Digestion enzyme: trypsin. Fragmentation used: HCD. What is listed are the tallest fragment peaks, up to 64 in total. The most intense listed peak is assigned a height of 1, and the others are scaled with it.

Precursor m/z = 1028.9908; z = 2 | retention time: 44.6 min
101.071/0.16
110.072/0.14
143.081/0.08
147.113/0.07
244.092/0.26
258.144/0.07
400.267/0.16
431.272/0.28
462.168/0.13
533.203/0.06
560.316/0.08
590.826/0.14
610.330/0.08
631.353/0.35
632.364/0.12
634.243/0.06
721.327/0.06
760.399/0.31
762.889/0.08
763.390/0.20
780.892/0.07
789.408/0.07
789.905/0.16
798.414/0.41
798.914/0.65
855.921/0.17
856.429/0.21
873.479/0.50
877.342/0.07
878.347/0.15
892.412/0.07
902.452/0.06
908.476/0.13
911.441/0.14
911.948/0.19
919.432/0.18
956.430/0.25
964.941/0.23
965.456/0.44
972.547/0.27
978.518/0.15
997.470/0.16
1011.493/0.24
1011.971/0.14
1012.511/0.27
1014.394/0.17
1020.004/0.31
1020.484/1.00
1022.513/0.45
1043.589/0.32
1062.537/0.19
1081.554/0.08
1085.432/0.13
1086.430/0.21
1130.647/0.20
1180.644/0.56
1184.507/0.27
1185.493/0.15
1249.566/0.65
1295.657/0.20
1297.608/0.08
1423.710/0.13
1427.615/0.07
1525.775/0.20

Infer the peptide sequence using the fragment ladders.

The neutral mass of the precursor (m/z 1028.9908, 2+) is 2055.967 Da.

With water plus a proton (19.018) as the starting point, the y ladder from the C-terminus reads:
y1 147.113: +128.095 = K
y3 431.272: +284.159 = maybe Q + R; order not shown
y4 560.316: +129.044 = E
y5 631.353: +71.037 = A
y6 760.399: +129.046 = E
y7 873.479: +113.080 = L/I
y8 972.547: +99.068 = V
y9 1043.589: +71.042 = A
y10 1180.644: +137.055 = H
y11 1295.657: +115.013 = D
y12 1423.710: +128.053 = Q
Going from the last y ion to the whole peptide (MH+): 633.26 = a gap of unknown composition

From a start of one proton (1.007), the b ions read from the N-terminal end:
b? 462.168: +461.161 = a gap of unknown composition
b? 533.203: +71.035 = A
b? 634.243: +101.040 = T
b? 877.342: +243.099 = maybe D + Q, or E + N, or G + W; order not shown
b? 1014.394: +137.052 = H
b? 1085.432: +71.038 = A
b? 1184.507: +99.075 = V
b? 1297.608: +113.101 = L/I

What the steps support is [461.161]ATQDHAVLEAE[284.159]K; they leave the rest open. Mass does not tell L from I, so L stands for either.

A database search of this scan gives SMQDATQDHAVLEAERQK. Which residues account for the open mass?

Gap 461.161 -> SMQD (461.158)
Gap 284.159 -> RQ (284.160)
Its calculated mass is 2055.964 Da, and the precursor gives 2055.967.

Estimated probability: 0.99
Ions assigned:
ion	m/z
y1	147.11
y3	431.27
y4	560.32
y5	631.35
y6	760.40
y7	873.48
y8	972.55
y9	1043.59
y10	1180.64
y10(2+)	590.83
y11	1295.66
y12	1423.71
y13(2+)	762.89
y14(2+)	798.41
y15(2+)	855.92
b4	462.17
b5	533.20
b6	634.24
b8	877.34
b9	1014.39
b10	1085.43
b11	1184.51
b12	1297.61
y2-17	258.14
y14-18(2+)	789.41
y14-17(2+)	789.91
y16-17(2+)	911.44
precursor-18(2+)	1020.00
precursor-17(2+)	1020.48
int QD	244.09
imm. Q	101.07
imm. H	110.07
y14(2+) M+1	798.91
y15(2+) M+1	856.43
y16-17(2+) M+1	911.95